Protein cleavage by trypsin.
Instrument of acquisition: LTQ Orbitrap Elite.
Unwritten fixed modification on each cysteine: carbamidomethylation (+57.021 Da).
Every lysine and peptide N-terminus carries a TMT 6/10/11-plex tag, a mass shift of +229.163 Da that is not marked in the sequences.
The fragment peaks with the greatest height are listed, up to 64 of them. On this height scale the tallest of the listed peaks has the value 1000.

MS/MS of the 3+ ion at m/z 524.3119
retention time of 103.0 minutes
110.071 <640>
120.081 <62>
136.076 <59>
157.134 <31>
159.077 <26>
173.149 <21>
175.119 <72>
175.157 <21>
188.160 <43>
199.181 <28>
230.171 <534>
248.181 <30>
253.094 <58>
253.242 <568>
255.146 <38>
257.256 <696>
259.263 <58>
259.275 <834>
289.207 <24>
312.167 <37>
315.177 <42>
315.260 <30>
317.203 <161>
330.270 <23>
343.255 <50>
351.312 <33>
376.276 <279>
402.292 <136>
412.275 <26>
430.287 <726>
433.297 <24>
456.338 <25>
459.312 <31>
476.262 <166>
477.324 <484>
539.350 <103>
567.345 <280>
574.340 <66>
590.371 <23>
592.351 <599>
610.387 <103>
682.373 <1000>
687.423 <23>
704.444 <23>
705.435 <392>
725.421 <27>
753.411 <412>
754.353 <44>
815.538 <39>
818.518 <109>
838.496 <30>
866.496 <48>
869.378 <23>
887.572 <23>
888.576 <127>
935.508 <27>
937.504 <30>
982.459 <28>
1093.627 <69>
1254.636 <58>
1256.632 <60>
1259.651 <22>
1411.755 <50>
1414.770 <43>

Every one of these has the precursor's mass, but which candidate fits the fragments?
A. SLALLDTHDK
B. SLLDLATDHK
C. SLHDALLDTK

SLHDALLDTK, listed as C.

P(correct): 99%
Assignments: 110.071 imm H, 230.171 cleaved tag, 253.094 internal HD, 289.207 a1, 317.203 b1, 376.276 y1, 402.292 a2, 412.275 b2-H2O, 430.287 b2, 459.312 y2-H2O, 477.324 y2, 539.350 a3, 567.345 b3, 574.340 y3-H2O, 592.351 y3, 682.373 b4, 687.423 y4-H2O, 705.435 y4, 725.421 a5, 753.411 b5, 818.518 y5, 838.496 a6, 866.496 b6